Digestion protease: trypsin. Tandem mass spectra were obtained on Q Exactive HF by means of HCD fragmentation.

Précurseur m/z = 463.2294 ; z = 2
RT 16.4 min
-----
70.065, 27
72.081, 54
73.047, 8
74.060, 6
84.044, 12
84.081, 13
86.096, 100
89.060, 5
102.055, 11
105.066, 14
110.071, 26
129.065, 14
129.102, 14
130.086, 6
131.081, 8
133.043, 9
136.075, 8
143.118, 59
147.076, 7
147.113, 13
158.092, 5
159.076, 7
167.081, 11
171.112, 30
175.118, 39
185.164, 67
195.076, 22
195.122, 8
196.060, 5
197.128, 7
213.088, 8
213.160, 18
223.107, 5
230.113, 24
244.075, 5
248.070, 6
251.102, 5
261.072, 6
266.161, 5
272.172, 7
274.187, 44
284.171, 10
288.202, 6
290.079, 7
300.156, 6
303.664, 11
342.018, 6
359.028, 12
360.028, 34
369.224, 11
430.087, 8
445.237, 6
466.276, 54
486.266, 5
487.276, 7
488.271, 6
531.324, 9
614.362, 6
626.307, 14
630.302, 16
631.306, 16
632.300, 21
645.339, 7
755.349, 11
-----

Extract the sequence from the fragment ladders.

With a charge of 2+, the precursor at m/z 463.2294 amounts to 924.444 Da as a neutral molecule.

The y ions, taken from the C-terminus, build up from water plus a proton (19.018):
y1 175.118: +156.100 = R
y2 272.172: +97.054 = P
y3 369.224: +97.052 = P
y4 466.276: +97.052 = P
y5 626.307: +160.031 = C(+57.02)
y6 755.349: +129.042 = E
From the final y ion to the whole peptide (MH+): 170.10 = maybe A + V, or G + L/I; order not shown

The b ladder begins at 1.007 (a proton) and is read from the N-terminus:
b2 171.112: +170.105 = maybe A + V, or G + L/I; order not shown
b3 300.156: +129.044 = E

These singly charged ions give only part of the sequence: <gap 170.105>EC(cam)PPPR.

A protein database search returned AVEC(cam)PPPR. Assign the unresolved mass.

170.105: AV, 170.106 by calculation
The peptide's calculated mass is 924.449 Da.

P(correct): 99%
Assignments:
y1 +R	175.12
y2 +P	272.17
y3 +P	369.22
y4 +P	466.28
y5 +C(cam)	626.31
y6 +E	755.35
b2 +AV	171.11
b3 +E	300.16
y1-NH3	158.09
a2	143.12
immonium P	70.07
immonium V	72.08
immonium E-H2O	84.04
immonium E	102.06
immonium C(cam)	133.04